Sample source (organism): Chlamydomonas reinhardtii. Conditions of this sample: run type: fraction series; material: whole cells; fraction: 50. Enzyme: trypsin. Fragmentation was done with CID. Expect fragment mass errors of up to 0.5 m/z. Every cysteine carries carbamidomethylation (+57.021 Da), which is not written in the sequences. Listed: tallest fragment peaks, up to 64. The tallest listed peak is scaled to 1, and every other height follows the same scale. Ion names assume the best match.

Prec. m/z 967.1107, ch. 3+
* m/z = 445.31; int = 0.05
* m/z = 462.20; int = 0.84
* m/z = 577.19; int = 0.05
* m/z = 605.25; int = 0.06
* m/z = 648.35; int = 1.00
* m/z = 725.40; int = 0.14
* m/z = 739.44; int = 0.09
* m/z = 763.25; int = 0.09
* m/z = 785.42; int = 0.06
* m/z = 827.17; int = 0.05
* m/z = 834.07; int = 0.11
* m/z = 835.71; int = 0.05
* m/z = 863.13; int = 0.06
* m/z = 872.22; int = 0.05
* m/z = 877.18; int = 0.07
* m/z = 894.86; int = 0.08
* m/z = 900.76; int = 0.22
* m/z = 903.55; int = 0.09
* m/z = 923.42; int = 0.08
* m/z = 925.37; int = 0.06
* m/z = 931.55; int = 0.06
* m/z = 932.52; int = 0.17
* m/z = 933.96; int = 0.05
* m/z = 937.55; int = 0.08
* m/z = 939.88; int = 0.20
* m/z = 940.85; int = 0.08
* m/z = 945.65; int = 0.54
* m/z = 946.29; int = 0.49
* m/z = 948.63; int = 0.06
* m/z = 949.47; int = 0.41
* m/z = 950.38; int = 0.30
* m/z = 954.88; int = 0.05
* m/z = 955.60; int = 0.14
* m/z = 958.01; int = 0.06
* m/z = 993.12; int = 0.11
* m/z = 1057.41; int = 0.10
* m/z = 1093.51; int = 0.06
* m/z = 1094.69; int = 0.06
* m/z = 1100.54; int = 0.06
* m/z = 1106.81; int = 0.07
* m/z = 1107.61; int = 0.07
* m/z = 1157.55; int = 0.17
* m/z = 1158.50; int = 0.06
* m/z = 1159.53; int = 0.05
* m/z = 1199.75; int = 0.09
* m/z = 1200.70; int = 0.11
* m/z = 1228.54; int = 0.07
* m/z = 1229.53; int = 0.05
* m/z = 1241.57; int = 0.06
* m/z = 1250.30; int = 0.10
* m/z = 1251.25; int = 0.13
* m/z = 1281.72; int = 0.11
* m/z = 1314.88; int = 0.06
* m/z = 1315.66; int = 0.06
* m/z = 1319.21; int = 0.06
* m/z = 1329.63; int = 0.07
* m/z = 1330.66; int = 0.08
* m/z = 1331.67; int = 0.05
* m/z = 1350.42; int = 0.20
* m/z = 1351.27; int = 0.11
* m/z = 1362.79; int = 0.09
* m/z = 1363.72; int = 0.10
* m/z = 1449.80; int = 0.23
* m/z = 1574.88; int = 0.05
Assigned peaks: b13+++ 462.20 | b15++ 785.42 | y22+++ 834.07 | y24+++ 900.76 | y16-H2O++ 955.60 | y17++ 993.12 | y18++ 1057.41 | y8+ 1100.54 | y19++ 1106.81 | y9+ 1157.55 | y9+ M+1 1158.50 | y21++ 1199.75 | y10+ 1228.54 | y10+ M+1 1229.53 | y22++ 1250.30 | y23++ 1314.88 | y11+ 1329.63 | y11+ M+1 1330.66 | y24++ 1350.42 | b25++ 1362.79
What it could be:
1. AQAETGEVKGHYLNATAGTCEEM[+15.9949]MKR with an M+1 precursor, probability 50%
2. AQAETGEVKGHYLNATAGTCEEMM[+15.9949]KR with an M+1 precursor, probability 45%
The peaks do not settle the modification site.
Species: Chlamydomonas reinhardtii